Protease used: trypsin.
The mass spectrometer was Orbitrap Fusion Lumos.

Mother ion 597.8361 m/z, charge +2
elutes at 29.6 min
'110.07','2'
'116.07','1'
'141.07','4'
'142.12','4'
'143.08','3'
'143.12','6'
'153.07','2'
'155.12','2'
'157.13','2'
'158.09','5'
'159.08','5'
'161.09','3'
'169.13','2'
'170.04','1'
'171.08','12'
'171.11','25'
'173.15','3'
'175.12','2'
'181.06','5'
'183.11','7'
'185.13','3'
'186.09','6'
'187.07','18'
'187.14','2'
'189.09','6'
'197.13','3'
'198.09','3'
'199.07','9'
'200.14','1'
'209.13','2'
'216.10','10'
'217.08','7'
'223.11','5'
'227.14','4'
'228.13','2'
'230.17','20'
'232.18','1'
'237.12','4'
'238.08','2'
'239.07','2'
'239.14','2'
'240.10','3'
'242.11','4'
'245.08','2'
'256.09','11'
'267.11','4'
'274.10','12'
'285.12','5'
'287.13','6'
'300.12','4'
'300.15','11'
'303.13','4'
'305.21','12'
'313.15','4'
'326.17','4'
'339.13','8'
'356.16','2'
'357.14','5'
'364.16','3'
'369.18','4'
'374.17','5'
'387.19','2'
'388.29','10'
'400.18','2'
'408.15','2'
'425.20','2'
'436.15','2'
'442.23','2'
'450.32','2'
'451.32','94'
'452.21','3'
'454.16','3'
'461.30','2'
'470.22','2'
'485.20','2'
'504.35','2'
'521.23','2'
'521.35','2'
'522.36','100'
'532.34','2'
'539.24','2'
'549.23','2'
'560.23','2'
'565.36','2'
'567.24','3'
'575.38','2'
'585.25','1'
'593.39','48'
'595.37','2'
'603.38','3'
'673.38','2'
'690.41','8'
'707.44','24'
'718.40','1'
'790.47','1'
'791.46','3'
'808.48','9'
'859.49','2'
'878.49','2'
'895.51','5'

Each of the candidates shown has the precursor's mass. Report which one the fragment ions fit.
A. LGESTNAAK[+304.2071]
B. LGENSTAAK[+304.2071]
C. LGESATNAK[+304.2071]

Result: A, LGESTNAAK[+304.2071]. Number of matched b and y ions: 9 for A, 6 for B and 7 for C.

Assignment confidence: 99%
Ions assigned: 522.36 (y2); 451.32 (y1); 593.39 (y3); 171.11 (b2); 707.44 (y4); 187.07 (internal GE); 171.08 (internal ST-18); 305.21 (whole tag); 274.10 (internal GES); 256.09 (internal GES-18); 300.15 (b3); 216.10 (internal TN); 808.48 (y5); 199.07 (internal ES-18); 690.41 (y4-17); 217.08 (internal ES); 143.12 (a2); 287.13 (internal TNA); 189.09 (internal ST); 186.09 (internal NA); 895.51 (y6); 285.12 (internal STN-18); 159.08 (internal GE-28); 374.17 (internal STNA); 158.09 (internal NA-28); 369.18 (b4-18); 303.13 (internal STN); 161.09 (internal ST-28); 198.09 (internal TN-18); 143.08 (internal AA); 791.46 (y5-17); 504.35 (y2-18); 387.19 (b4); 878.49 (y6-17); 575.38 (y3-18); 470.22 (b5-18); 790.47 (y5-18); 585.25 (b6-17)